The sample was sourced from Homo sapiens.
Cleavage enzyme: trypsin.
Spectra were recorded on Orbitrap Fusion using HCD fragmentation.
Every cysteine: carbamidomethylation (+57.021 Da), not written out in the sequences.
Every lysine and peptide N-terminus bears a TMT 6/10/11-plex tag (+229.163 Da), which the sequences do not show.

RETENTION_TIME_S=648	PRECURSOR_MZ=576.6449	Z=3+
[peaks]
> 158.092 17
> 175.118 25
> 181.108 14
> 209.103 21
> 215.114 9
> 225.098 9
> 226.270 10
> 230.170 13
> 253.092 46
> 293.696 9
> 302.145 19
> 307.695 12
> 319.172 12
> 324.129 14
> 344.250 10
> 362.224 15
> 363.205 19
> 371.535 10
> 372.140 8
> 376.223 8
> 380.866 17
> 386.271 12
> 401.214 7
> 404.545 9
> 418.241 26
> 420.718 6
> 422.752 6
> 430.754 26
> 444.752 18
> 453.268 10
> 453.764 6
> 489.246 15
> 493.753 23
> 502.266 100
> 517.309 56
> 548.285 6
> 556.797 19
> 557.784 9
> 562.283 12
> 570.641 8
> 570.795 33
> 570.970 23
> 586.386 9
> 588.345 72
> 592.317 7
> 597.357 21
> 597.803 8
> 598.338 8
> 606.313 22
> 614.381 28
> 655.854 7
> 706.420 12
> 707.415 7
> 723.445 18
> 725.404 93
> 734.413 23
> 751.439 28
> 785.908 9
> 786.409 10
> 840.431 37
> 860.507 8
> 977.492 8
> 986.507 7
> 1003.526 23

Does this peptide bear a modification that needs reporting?
No.

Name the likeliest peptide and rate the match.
{"RVEHHDHAVVSGR": "very strong"}

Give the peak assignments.
502.27 [b6++]; 725.40 [y7+]; 588.35 [y6+]; 517.31 [y5+]; 253.09 [int(HD)]; 840.43 [y8+]; 570.80 [b7++]; 751.44 [b4+]; 614.38 [b3+]; 418.24 [y4+]; 175.12 [y1+]; 493.75 [b6-NH3++]; 570.97 [prec-NH3+++]; 734.41 [b4-NH3+]; 1003.53 [b6+]; 606.31 [b8++]; 597.36 [b3-NH3+]; 209.10 [int(HA)]; 363.21 [y7++]; 302.15 [y3-NH3+]; 444.75 [b5++]; 723.45 [a4+]; 158.09 [y1-NH3+]; 489.25 [y9++]; 181.11 [int(HA-CO)]; 324.13 [int(DHA)]; 230.17 [cleaved tag]; 386.27 [b1+]; 307.70 [b3++]; 319.17 [y3+]; 562.28 [b7-NH3++]; 586.39 [a3+]; 215.11 [y2-NH3+]; 225.10 [int(HD-CO)]; 977.49 [y9+]; 597.80 [b8-NH3++]; 570.64 [prec-H2O+++]; 376.22 [b4++]; 986.51 [b6-NH3+]; 655.85 [b9++]; 401.21 [y4-NH3+]; 420.72 [y8++]

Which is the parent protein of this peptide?
Apoptosis-inducing factor 1, mitochondrial (AIFM1, O95831), residues 451 to 463.

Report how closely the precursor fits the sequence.
Error -2.9 ppm vs. calculated m/z 576.6466.